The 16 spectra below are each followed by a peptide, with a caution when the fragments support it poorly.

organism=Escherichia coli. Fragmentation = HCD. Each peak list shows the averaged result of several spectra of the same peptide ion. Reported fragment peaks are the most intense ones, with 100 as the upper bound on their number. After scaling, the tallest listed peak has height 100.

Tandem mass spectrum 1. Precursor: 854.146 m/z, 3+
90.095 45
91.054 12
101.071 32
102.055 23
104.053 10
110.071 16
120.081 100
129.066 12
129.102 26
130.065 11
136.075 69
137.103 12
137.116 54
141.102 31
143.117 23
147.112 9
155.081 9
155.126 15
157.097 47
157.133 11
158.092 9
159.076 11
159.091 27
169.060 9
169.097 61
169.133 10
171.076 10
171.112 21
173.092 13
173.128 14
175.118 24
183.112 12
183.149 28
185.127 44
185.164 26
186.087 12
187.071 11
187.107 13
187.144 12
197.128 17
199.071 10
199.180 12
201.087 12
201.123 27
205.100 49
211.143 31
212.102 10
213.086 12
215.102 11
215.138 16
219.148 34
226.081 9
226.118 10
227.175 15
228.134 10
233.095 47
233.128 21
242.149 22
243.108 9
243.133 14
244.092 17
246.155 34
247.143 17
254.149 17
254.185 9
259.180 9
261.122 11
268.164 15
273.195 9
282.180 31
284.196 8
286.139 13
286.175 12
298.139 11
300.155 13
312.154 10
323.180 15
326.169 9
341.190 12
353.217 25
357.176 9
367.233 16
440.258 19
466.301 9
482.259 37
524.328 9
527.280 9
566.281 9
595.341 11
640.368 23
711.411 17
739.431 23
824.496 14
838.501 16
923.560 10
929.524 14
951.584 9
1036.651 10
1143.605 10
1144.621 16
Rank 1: TMVDDLK[Label:13C(6)15N(2)]NQLGSTIIVLATVVEGK[Label:13C(6)15N(2)] (0.90)
Chemical formula: C99[13C]12H194N24[15N]4O37S
Annotated peaks:
  137.116 y1-H2O
  205.100 a2
  233.095 b2
  101.071 immonium Q
  102.055 immonium E
  640.368 y6
  440.258 y4
  711.411 y7
  155.126 y1
  323.180 y3-H2O
  824.496 y8
  341.190 y3
  923.560 y9
  1036.651 y10
  104.053 immonium M

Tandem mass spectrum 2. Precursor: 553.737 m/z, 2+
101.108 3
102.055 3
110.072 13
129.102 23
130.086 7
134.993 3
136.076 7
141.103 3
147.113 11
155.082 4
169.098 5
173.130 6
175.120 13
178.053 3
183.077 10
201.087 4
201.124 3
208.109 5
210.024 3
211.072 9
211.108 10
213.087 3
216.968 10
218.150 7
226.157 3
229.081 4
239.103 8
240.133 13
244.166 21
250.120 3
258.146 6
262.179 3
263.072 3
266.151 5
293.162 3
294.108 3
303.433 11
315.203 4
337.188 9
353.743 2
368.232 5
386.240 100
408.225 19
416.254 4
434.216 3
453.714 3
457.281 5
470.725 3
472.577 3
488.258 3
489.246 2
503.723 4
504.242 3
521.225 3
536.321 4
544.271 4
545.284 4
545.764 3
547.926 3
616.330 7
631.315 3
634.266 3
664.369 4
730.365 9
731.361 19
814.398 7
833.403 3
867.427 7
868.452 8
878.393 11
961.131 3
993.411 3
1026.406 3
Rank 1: [Acetyl]-ADM[Oxidation]DAETAPK (0.99)
Chemical formula: C44H71N11O20S
Annotated peaks:
  129.102 y1-H2O
  244.166 y2
  731.361 y7
  878.393 y8
  147.113 y1
  211.072 b2-H2O
  814.398 y8-CH4SO
  616.330 y6
  130.086 y1-NH3
  201.087 a2
  229.081 b2
  315.203 y3
  416.254 y4
  545.284 y5
  226.157 y2-H2O
  993.411 y9
  102.055 immonium E
  101.108 immonium K

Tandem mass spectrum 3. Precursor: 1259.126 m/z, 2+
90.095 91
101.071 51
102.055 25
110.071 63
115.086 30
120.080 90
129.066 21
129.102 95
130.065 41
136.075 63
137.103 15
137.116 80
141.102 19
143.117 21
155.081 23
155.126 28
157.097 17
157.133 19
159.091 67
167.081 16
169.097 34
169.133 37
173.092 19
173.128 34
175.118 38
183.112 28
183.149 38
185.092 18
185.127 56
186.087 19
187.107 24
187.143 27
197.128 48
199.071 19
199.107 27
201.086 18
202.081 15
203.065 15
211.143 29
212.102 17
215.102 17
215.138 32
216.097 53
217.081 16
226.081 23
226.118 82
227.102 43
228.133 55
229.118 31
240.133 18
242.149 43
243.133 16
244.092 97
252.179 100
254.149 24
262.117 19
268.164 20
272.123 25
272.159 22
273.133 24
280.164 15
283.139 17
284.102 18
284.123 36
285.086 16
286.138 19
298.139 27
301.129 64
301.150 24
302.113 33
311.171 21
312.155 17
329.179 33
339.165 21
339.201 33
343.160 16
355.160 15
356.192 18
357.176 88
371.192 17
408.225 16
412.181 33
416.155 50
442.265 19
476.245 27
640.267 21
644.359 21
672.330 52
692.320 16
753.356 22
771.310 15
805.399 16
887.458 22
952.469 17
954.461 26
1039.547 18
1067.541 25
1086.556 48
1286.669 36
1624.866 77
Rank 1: GAIN[Deamidated]WDLMPQ[Deamidated]ISIGAAGWTTLGSR (0.60) / QHYEWRGNRWHLHGPPPPPR (0.05)
Annotated peaks under the best match:
  357.176 b4
  159.091 immonium W
  101.071 a2
  242.149 b3
  175.118 y1
  329.179 a4
  753.356 b7-H2O
  129.066 b2
  640.267 b6-H2O
  339.165 b4-H2O

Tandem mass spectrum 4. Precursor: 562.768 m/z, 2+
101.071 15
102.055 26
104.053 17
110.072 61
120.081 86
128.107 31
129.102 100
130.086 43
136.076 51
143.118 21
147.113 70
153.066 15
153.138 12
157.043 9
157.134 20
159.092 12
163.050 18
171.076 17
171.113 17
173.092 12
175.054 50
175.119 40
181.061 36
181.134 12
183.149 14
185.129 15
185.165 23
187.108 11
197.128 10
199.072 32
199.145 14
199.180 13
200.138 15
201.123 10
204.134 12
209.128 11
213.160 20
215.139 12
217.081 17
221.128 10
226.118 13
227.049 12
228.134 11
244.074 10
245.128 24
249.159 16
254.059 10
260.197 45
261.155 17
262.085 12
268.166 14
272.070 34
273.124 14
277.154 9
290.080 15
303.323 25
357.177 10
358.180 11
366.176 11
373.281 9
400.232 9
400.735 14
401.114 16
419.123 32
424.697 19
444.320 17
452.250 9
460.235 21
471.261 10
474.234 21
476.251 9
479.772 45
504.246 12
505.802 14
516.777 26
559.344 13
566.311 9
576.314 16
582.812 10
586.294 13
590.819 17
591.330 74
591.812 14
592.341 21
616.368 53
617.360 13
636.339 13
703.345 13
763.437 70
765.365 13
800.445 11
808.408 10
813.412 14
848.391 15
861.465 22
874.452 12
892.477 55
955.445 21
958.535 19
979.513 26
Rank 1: [Acetyl]-CSEFGDAIIK (0.99)
Chemical formula: C49H77N11O17S
Annotated peaks:
  129.102 y1-H2O
  120.081 immonium F
  147.113 y1
  763.437 y7
  892.477 y8
  616.368 y6
  260.197 y2
  130.086 y1-NH3
  979.513 y9
  102.055 immonium E
  444.320 y4
  559.344 y5
  357.177 internal GDAI
  373.281 y3

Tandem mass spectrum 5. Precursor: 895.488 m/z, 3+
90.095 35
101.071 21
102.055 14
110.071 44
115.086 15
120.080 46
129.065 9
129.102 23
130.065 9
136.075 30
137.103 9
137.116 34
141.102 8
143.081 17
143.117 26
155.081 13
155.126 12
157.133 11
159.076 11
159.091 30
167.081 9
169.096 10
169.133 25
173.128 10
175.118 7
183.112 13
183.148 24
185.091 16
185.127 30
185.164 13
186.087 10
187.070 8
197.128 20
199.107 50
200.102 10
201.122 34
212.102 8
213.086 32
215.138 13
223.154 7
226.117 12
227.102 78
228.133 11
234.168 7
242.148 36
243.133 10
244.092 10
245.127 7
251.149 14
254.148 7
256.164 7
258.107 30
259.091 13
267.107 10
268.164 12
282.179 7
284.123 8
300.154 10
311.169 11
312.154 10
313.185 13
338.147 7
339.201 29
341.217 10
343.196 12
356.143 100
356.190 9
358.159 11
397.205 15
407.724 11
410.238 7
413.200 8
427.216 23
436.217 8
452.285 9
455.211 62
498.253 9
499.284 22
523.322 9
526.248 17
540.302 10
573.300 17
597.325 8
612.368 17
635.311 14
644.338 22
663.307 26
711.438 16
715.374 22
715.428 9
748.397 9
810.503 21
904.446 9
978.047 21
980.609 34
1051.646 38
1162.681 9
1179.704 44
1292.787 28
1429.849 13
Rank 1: GLPEEVIPDLAEHLQ[Deamidated]AGIVVLGTVGR[Deamidated] (0.60) / TVPGVASALAERLEGGRYINVEINR (0.05)
Annotated peaks under the best match:
  110.071 immonium H
  143.117 a2
  526.248 b5
  397.205 b4
  102.055 immonium E
  268.164 b3
  343.196 y7-NH3++
  159.076 y1-NH3
  748.397 b14-H2O++
  498.253 a5

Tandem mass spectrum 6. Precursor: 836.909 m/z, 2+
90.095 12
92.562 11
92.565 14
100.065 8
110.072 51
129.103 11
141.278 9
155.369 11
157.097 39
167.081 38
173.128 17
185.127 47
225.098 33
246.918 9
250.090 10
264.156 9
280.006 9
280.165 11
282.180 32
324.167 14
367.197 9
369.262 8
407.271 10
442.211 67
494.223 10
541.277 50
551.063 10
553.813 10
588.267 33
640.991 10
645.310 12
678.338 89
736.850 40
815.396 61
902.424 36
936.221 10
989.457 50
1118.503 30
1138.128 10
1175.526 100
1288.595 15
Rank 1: LSPSLGESSHHVC[Carbamidomethyl]PR[Label:13C(6)15N(4)] (0.99)
Chemical formula: C63[13C]6H111N19[15N]4O23S
Annotated peaks:
  1175.526 y10
  678.338 y5
  442.211 y3
  815.396 y6
  110.072 immonium H
  989.457 y8
  541.277 y4
  185.127 y1
  736.850 y13++
  902.424 y7
  225.098 internal SH
  588.267 y10++
  282.180 y2
  1118.503 y9
  173.128 a2
  280.165 b3-H2O
  494.223 internal HVC[Carbamidomethyl]P
  367.197 b4-H2O

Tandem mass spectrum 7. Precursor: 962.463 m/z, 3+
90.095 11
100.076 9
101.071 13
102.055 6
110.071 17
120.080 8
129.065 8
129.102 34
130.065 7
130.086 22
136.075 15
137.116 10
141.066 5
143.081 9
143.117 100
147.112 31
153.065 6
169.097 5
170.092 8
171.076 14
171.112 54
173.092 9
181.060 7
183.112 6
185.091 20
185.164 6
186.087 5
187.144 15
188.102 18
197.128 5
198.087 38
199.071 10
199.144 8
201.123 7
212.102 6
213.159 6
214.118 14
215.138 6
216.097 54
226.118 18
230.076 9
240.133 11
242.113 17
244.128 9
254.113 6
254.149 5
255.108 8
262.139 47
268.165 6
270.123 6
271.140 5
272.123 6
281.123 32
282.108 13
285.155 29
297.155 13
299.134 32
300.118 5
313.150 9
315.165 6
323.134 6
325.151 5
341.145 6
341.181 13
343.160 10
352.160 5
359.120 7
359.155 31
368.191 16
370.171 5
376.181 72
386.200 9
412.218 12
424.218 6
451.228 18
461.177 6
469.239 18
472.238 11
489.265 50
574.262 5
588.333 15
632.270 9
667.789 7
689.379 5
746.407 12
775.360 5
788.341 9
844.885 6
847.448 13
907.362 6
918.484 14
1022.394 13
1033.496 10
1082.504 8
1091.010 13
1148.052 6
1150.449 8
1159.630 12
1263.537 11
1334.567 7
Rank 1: AVNTTLNGGEQW[Carboxymethyl]MHEGAIATGTVINDK (0.99)
Chemical formula: C122H193N35O44S
Annotated peaks:
  143.117 a2
  376.181 y3
  171.112 b2
  216.097 internal NT
  489.265 y4
  262.139 y2
  198.087 internal NT-H2O
  129.102 y1-H2O
  359.155 y3-NH3
  147.112 y1
  285.155 b3
  130.086 y1-NH3
  451.228 y9-NH3++
  188.102 internal NT-CO
  469.239 b5-H2O
  110.071 immonium H
  368.191 b4-H2O
  187.144 internal TL-CO
  588.333 y5
  918.484 y9
  214.118 internal VN
  847.448 y8
  101.071 immonium Q
  297.155 internal VNT-H2O
  746.407 y7
  1159.630 y12
  472.238 y4-NH3
  343.160 internal IND
  230.076 internal ND
  173.092 internal AT
  386.200 b4
  244.128 y2-H2O
  129.065 internal GA
  201.123 internal TV
  215.138 internal TL
  102.055 immonium E
  183.112 internal TV-H2O
  213.159 internal VI
  185.164 internal VI-CO
  315.165 internal VNT
  689.379 y6
  197.128 internal TL-H2O

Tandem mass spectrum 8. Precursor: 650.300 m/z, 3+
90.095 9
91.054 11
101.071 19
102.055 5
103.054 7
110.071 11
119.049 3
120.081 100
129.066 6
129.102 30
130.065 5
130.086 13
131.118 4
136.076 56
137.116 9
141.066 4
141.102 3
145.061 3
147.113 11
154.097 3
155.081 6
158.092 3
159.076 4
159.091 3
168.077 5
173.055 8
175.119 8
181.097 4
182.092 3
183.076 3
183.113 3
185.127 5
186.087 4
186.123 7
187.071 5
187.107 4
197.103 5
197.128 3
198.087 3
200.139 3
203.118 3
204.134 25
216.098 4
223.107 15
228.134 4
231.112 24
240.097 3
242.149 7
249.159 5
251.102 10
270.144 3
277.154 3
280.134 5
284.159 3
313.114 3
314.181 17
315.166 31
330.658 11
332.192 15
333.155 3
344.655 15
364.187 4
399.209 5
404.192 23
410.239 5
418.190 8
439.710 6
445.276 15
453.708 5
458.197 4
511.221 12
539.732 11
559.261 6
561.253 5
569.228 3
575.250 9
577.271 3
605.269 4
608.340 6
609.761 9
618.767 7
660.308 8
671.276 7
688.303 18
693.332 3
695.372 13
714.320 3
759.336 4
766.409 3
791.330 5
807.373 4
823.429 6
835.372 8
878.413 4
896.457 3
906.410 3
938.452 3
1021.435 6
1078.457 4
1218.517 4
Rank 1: FM[Carbamidomethyl]GRDEFADGASYLQGK (0.70) / [Carbamidomethyl]-FMGRDEFADGASYLQGK (0.20) / FMGRDE[Carbamidomethyl]FADGASYLQGK (0.05) / FMGRD[Carbamidomethyl]EFADGASYLQGK (0.05)
Annotated peaks under the best match:
  120.081 immonium F
  136.076 immonium Y
  315.166 y3-NH3
  129.102 y1-H2O
  204.134 y2
  101.071 immonium Q
  314.181 y3-H2O
  445.276 y4
  332.192 y3
  695.372 y6
  130.086 y1-NH3
  147.113 y1
  186.123 y2-H2O
  671.276 b12++
  823.429 y8
  608.340 y5
  102.055 immonium E
  807.373 y15++
  364.187 internal SYL
  216.098 internal GAS
  187.107 y2-NH3
  458.197 internal GRDE
  938.452 y9
  198.087 internal GAS-H2O
  766.409 y7

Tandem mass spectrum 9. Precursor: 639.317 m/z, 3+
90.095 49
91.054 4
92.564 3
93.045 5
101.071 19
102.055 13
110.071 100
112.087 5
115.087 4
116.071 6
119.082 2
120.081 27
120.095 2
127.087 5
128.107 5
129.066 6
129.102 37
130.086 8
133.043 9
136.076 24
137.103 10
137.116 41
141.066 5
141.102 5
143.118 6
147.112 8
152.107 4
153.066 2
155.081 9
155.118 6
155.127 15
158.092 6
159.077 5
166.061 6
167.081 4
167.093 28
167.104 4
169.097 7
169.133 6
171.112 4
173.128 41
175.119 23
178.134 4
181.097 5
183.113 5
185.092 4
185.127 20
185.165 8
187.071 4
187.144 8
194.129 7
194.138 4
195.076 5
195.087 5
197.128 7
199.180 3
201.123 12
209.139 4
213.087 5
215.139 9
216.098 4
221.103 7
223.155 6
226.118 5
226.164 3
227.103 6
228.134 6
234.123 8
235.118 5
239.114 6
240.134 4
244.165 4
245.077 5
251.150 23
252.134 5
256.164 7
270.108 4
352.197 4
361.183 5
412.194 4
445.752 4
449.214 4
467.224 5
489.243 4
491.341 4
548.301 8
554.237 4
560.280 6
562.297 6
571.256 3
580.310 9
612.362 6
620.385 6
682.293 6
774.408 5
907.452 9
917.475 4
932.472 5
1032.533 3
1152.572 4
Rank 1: VKDMLEHMASTLAQGER (0.90)
Chemical formula: C79H134N24O27S2
Annotated peaks:
  110.071 immonium H
  175.119 y1
  101.071 immonium Q
  102.055 immonium E
  158.092 y1-NH3
  560.280 y5
  181.097 y3++
  932.472 y9
  112.087 immonium R-NH3
  774.408 y7
  361.183 y3
  489.243 y4

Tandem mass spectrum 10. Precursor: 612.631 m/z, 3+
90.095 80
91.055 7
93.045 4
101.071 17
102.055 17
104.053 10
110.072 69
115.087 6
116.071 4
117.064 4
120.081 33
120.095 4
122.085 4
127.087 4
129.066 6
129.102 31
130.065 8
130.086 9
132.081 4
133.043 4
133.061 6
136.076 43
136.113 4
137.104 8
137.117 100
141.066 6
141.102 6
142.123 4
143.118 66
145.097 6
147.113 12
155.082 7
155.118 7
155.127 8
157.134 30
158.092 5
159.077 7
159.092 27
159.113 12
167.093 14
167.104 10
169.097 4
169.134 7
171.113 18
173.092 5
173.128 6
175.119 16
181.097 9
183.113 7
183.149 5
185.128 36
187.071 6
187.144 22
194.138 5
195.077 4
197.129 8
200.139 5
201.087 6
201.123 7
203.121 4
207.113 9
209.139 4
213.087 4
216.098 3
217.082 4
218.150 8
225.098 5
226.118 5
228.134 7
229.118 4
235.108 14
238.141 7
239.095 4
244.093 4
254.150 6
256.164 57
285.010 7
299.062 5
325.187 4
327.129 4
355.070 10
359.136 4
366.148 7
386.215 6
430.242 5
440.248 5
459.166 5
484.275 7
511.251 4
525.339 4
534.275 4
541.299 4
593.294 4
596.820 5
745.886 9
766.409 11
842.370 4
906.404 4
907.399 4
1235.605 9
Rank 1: GITINTSHVE[Oxidation]YDTPTR[Oxidation] (0.60)
Annotated peaks:
  110.072 immonium H
  143.118 a2
  136.076 immonium Y
  171.113 b2
  254.150 b3-H2O

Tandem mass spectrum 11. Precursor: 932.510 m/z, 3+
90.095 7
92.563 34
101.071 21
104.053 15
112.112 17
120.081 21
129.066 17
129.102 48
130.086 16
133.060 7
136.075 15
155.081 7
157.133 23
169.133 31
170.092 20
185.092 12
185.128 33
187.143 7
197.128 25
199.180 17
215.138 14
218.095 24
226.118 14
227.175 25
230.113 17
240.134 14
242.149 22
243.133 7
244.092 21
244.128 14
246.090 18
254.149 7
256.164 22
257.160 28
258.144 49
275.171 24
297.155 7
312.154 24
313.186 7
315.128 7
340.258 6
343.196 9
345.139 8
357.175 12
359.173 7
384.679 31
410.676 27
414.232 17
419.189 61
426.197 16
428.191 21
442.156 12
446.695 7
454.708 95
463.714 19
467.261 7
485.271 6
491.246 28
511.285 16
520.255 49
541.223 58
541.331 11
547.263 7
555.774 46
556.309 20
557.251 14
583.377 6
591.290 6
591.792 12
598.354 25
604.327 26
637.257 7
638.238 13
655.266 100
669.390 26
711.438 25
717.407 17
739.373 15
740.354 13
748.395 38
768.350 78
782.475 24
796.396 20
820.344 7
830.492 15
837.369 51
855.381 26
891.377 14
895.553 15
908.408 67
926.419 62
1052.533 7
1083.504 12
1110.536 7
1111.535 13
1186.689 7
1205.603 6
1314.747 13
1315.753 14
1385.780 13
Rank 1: [Carbamyl]-VGDNDNLSALAAILAGADKLLLLTDQK (0.90)
Chemical formula: C121H207N33O42
Annotated peaks:
  258.144 y2-NH3
  129.102 y1-H2O
  491.246 y4
  257.160 y2-H2O
  604.327 y5
  275.171 y2
  101.071 immonium Q
  717.407 y6
  130.086 y1-NH3
  830.492 y7
  1315.753 y12 iso1
  1385.780 y13
  1314.747 y12
  315.128 b3
  1186.689 y10

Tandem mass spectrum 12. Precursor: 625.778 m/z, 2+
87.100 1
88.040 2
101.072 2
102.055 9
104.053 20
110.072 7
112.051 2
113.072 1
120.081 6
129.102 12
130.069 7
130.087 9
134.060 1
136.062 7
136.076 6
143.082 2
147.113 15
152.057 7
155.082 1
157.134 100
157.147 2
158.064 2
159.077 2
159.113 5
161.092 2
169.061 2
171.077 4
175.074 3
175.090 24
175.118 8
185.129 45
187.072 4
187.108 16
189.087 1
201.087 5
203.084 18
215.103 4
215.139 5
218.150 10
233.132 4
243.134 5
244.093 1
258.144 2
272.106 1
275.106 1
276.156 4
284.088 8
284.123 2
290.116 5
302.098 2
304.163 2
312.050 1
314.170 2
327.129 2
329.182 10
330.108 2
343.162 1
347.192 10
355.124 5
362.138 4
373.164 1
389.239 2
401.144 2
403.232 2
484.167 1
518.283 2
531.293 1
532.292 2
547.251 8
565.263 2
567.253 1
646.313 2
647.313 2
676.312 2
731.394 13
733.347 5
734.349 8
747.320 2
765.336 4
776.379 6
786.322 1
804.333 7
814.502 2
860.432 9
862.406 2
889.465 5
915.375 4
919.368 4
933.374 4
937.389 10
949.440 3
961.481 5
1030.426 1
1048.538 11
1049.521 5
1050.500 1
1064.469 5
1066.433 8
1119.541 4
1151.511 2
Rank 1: VSDSQSDQ[Deamidated]VER (0.65) / VSDSQ[Deamidated]SDQVER (0.20)
Annotated peaks under the best match:
  187.108 b2
  102.055 immonium E
  175.118 y1
  734.349 y6
  159.113 a2
  1064.469 y9
  949.440 y8
  862.406 y7
  1151.511 y10
  647.313 y5
  403.232 y3
  101.072 immonium Q
  284.123 b3-H2O
  88.040 immonium D
  304.163 y2
  532.292 y4
  567.253 y10-H2O++

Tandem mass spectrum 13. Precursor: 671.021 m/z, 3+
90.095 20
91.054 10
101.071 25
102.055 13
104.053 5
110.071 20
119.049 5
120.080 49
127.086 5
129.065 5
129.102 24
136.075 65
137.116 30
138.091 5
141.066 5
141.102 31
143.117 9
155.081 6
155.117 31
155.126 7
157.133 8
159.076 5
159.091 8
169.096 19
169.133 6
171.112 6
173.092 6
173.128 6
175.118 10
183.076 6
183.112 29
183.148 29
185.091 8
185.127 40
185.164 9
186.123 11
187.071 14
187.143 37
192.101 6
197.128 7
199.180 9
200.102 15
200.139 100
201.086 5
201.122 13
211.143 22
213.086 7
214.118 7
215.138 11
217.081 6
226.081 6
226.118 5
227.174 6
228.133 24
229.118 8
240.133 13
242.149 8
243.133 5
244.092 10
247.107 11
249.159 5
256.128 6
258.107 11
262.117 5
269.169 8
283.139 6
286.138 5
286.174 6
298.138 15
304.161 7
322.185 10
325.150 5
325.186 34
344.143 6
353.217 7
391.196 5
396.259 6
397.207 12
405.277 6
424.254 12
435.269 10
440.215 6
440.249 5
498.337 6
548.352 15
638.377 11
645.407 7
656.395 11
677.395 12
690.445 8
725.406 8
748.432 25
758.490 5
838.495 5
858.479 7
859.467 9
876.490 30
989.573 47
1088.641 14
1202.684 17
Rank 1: NIYTDPLN[Deamidated]VLQ[Deamidated]AELLHR (0.25) / NIYTDPLNVLQ[Deamidated]AELLHR[Deamidated] (0.10) / NIYTDPLN[Deamidated]VLQAELLHR[Deamidated] (0.10) / N[Deamidated]IYTDPLN[Deamidated]VLQAELLHR (0.05)
Annotated peaks under the best match:
  200.139 a2
  136.075 immonium Y
  325.186 y5-H2O++
  228.133 b2
  110.071 immonium H
  102.055 immonium E
  175.118 y1
  391.196 b3

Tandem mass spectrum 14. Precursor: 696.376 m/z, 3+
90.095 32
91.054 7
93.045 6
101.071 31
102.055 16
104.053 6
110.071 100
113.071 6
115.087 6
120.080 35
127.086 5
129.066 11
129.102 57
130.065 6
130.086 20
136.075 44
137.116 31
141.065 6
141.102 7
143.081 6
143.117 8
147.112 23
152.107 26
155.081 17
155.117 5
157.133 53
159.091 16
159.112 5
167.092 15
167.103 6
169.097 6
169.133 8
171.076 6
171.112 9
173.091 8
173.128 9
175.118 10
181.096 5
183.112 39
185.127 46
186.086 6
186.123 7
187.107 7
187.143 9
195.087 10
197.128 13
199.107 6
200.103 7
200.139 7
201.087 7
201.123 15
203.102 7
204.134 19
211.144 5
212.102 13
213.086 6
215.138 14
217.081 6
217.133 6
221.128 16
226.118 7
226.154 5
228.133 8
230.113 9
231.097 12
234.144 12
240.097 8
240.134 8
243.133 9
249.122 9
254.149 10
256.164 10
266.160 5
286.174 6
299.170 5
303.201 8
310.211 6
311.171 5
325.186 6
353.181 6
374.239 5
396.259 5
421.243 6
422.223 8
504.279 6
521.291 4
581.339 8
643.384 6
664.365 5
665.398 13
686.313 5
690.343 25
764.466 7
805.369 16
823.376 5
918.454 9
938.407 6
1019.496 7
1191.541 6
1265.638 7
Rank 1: AIAEQLK[Crotonyl]YTGNKDAAAAVGK (0.50) / AIAEQLKYTGNK[Crotonyl]DAAAAVGK (0.40)
Annotated peaks under the best match:
  129.102 y1-H2O
  157.133 a2
  185.127 b2
  136.075 immonium Y
  101.071 immonium Q
  152.107 y3++
  147.112 y1
  130.086 y1-NH3
  204.134 y2
  102.055 immonium E
  256.164 b3
  303.201 y3
  228.133 internal AVG
  1265.638 y13
  187.107 y2-NH3
  186.123 y2-H2O
  286.174 y3-NH3
  374.239 y4
  299.170 internal AAVG

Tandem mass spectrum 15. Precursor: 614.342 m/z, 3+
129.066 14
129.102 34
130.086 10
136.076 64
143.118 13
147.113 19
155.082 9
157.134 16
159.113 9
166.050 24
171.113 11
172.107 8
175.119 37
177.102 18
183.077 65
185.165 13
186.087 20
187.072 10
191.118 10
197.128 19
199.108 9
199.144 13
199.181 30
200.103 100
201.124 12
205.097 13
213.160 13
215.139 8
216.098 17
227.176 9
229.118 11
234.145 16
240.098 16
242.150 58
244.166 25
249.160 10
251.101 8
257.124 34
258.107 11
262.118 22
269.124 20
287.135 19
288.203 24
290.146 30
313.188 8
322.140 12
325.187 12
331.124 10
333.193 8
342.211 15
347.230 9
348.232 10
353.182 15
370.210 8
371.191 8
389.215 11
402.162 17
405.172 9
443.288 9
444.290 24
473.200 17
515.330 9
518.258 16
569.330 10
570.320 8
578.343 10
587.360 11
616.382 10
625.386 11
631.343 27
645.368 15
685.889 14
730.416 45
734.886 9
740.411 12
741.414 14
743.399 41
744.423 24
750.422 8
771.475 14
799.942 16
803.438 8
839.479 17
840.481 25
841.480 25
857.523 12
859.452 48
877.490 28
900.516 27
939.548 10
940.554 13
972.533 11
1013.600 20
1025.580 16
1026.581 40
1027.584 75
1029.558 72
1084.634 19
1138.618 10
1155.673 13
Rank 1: GALIDSQAAIEALK[Propionamide]NQK (0.90)
Chemical formula: C79H137N23O27
Annotated peaks:
  242.150 b3
  129.102 y1-H2O
  147.113 y1
  129.066 b2
  389.215 y3
  1138.618 y10-H2O
  130.086 y1-NH3
  734.886 y13-H2O++
  570.320 y10-NH3++

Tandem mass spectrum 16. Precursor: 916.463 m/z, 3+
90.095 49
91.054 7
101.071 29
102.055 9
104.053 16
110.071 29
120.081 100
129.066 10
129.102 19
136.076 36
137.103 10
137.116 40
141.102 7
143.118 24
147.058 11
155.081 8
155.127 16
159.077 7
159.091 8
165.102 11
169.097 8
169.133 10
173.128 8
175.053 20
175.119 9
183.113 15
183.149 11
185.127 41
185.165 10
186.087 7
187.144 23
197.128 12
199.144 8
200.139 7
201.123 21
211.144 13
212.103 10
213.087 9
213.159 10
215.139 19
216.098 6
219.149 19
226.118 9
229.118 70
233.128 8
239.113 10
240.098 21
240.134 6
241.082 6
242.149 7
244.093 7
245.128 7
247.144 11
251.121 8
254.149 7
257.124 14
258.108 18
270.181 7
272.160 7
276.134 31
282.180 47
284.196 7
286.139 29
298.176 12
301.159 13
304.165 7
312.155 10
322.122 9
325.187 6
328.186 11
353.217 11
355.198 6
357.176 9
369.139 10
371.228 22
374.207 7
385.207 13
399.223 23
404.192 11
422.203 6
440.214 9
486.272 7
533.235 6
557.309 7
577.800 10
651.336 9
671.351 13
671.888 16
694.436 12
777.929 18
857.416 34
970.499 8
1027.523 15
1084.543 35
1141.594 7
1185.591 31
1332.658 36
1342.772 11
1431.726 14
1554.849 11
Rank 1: YTALMDGR[Label:13C(6)15N(4)]LDAVVFTGGIGENAAMVR[Label:13C(6)15N(4)] (0.90)
Chemical formula: C106[13C]12H191N25[15N]8O37S2
Annotated peaks:
  120.081 immonium F
  185.127 y1
  136.076 immonium Y
  1332.658 y13
  1084.543 y11
  857.416 y8
  1185.591 y12
  286.139 internal DAV
  399.223 internal LDAV
  104.053 immonium M
  1027.523 y10
  1431.726 y14
  257.124 internal NAA
  671.351 y6
  385.207 internal DAVV
  102.055 immonium E
  357.176 internal GIGE
  970.499 y9
  486.272 y4
  270.181 internal AVV
  557.309 y5
  284.196 y2
  216.098 internal TGG